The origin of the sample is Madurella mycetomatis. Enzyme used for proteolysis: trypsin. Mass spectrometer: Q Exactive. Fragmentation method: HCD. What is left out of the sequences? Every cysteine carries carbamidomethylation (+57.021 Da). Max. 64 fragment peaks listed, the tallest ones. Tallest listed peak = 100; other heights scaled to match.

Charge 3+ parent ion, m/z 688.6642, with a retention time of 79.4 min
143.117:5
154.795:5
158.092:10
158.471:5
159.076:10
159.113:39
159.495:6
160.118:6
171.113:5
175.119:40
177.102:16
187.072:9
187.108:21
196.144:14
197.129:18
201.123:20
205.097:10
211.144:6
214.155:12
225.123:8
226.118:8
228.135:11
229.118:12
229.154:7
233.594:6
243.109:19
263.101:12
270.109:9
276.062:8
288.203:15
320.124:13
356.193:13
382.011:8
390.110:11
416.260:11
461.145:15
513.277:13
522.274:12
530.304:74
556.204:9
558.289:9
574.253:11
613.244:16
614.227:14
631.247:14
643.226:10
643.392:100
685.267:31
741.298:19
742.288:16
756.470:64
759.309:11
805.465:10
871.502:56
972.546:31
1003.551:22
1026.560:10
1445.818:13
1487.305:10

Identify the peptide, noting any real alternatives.
* QLCDNAGFDATDILNQLR	0.99

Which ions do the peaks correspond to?
158.092 → y1-NH3
159.076 → int(DA-CO)
175.119 → y1
177.102 → int(GF-CO)
187.072 → int(DA)
201.123 → int(DI-CO)
205.097 → int(GF)
214.155 → a2
225.123 → b2-NH3
228.135 → int(LN)
229.118 → int(DI)
243.109 → int(NQ)
263.101 → int(FD)
276.062 → int(CD)
288.203 → y2
320.124 → int(GFD)
356.193 → int(LNQ)
390.110 → int(CDN)
416.260 → y3
461.145 → int(CDNA)
513.277 → y4-NH3
530.304 → y4
613.244 → b5-H2O
614.227 → b5-NH3
631.247 → b5
643.392 → y5
685.267 → b6-NH3
741.298 → b7-H2O
742.288 → b7-NH3
756.470 → y6
759.309 → b7
871.502 → y7
972.546 → y8
1026.560 → y9-NH3

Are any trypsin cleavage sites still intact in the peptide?
No.

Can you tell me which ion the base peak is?
m/z 643.392 represents y5, namely the last 5 residues (LNQLR), charge 1+.

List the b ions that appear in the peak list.
b5 and b7.

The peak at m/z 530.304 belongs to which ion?
Peak at m/z 530.304, assigned y4: the last 4 residues (NQLR), charge 1+.